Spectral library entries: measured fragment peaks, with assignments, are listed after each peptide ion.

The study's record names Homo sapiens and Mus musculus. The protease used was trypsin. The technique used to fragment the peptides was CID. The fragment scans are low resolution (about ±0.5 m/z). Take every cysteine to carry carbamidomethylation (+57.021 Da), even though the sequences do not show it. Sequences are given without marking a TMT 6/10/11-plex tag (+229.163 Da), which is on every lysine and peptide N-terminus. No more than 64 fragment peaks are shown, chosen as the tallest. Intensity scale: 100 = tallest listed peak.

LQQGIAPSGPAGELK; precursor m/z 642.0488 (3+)
376.12 : 67 = y1
377.20 : 9 = y1 isotope
384.96 : 8
420.63 : 8
421.26 : 6
422.36 : 15 = y6++
451.70 : 10
489.33 : 30 = y2
490.57 : 8
499.22 : 6
509.23 : 27
531.97 : 7
532.70 : 13
533.68 : 8
534.58 : 8
542.96 : 100 = y9++
544.46 : 8
558.66 : 44
560.98 : 8
562.13 : 47
562.99 : 9
577.96 : 9
578.68 : 26 = y10++
600.34 : 55
601.56 : 11
609.09 : 34
616.48 : 10
618.23 : 10 = y3
619.41 : 12
621.44 : 7
624.25 : 10
625.21 : 12 = b11++
626.05 : 8
629.75 : 9
630.99 : 12
633.70 : 12
634.75 : 9
636.15 : 22 = parent-H2O+++
656.18 : 6 = b4
659.63 : 9
667.15 : 9
673.84 : 57
675.14 : 18
676.38 : 10
683.00 : 18
709.37 : 31 = b13-H2O++
718.61 : 18
727.43 : 6 = y13++
769.40 : 34 = b5
770.66 : 22
774.82 : 14 = b14++
775.62 : 40
776.45 : 9
795.07 : 9
810.34 : 26
840.35 : 60 = b6
841.44 : 47
842.87 : 9
843.89 : 12
885.00 : 12
1024.32 : 7
1081.34 : 9
1084.32 : 10
1126.62 : 6
Posterior probability: 0.99

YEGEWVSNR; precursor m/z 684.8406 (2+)
230.31 : 12
342.10 : 5
359.10 : 12 = y3-NH3
365.13 : 4 = a1
376.23 : 9 = y3
390.15 : 6
391.10 : 4
393.15 : 13 = b1
415.79 : 4
429.02 : 5
430.02 : 5
489.15 : 6
522.10 : 28 = b2
523.25 : 4 = b2 isotope
579.36 : 5
611.38 : 5
626.63 : 9
631.10 : 12
639.56 : 7
652.00 : 6
652.71 : 12
654.54 : 6
657.89 : 11
659.98 : 4
661.26 : 33 = y5
662.34 : 17 = y5 isotope
663.42 : 14
664.24 : 7
667.02 : 22
667.87 : 10
669.86 : 6
672.45 : 6
673.36 : 8
676.11 : 100 = parent-H2O++
708.21 : 37 = b4
709.38 : 8 = b4 isotope
751.56 : 4
758.06 : 5
774.23 : 6
847.29 : 21 = y7
848.42 : 6 = y7 isotope
860.72 : 4
879.36 : 5
880.34 : 6
894.28 : 16 = b5
895.31 : 6 = b5 isotope
958.25 : 4 = y8-H2O
976.39 : 13 = y8
979.60 : 6
993.31 : 21 = b6
994.34 : 10 = b6 isotope
1010.32 : 4
1011.51 : 4
1080.31 : 7 = b7
1139.48 : 10
1194.28 : 15
1195.38 : 4
1196.27 : 7
1197.23 : 4
1210.39 : 14
1211.27 : 26
1212.28 : 18
1213.31 : 18
1214.51 : 26
Posterior probability: 0.99